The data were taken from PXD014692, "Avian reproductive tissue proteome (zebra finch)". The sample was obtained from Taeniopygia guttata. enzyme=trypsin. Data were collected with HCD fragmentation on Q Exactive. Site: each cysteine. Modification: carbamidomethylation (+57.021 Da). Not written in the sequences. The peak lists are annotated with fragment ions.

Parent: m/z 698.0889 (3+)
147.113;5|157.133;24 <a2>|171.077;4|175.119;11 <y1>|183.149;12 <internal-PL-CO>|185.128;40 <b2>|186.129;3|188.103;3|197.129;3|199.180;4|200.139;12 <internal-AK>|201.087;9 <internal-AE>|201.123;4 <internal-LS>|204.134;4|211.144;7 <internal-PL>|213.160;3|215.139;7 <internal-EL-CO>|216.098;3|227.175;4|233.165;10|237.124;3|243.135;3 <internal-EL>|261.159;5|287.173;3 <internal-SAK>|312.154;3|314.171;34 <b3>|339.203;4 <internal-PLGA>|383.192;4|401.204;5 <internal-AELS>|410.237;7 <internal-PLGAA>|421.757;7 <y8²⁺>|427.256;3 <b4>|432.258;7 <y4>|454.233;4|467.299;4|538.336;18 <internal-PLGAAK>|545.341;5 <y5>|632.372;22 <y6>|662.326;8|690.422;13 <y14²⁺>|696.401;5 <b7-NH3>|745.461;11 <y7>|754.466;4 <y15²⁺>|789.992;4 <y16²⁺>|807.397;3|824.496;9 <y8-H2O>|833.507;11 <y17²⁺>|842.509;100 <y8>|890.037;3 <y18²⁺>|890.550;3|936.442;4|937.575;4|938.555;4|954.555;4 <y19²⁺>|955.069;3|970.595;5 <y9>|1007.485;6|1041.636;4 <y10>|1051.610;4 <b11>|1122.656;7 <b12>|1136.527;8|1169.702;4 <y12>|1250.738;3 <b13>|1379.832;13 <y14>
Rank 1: LAELSAKPLGAAKPLSLGSLR (confidence 99%)
Modified residues: none
Chemical formula: C94H166N26O27
Precursor error: +1.6 ppm
Intensity explained: 80%
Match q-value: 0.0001
Protein: Glutathione peroxidase 1 (GPX1, B5FYK1)
Taxon: Taeniopygia guttata
Neutral mass: 2091.245 Da
Order not shown by the fragments: L1-A2, P8-L9, G10-A11, G18-L20